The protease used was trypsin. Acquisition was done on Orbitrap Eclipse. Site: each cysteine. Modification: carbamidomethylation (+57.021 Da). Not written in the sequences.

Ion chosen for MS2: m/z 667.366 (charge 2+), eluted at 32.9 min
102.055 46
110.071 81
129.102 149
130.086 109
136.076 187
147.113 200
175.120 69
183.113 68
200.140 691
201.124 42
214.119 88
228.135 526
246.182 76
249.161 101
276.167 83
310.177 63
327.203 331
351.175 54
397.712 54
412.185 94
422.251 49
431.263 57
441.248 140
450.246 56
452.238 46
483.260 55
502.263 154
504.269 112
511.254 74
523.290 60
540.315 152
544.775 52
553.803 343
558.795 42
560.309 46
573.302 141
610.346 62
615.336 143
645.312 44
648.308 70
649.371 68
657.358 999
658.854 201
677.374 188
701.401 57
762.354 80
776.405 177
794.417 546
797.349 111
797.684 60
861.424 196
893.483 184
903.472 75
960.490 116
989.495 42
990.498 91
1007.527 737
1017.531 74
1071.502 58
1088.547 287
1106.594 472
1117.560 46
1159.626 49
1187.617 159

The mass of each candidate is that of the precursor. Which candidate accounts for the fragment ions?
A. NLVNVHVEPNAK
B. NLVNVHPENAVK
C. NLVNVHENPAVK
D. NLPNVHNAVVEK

The answer is B, NLVNVHPENAVK.

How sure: almost certain
Fragment annotation: 102.06: Imm-E | 110.07: Imm-H | 129.10: y1-H2O+ | 130.09: y1-NH3+ | 147.11: y1+ | 200.14: a2+ | 214.12: int VN | 228.14: b2+ | 246.18: y2+ | 310.18: b3-NH3+ | 327.20: b3+ | 351.18: int NVH | 397.71: y7++ | 412.19: int PENA | 431.26: y4+ | 441.25: b4+ | 450.25: int VNVH | 452.24: b8++ | 504.27: y9++ | 511.25: int PENAV | 523.29: b5-NH3+ | 540.32: b5+ | 544.78: b10++ | 553.80: y10++ | 560.31: y5+ | 610.35: y11++ | 657.36: y6+ | 658.85: precursor-NH3++ | 677.37: b6+ | 776.41: y7-H2O+ | 794.42: y7+ | 893.48: y8+ | 903.47: b8+ | 990.50: y9-NH3+ | 1007.53: y9+ | 1088.55: b10+ | 1106.59: y10+ | 1159.63: a11+ | 1187.62: b11+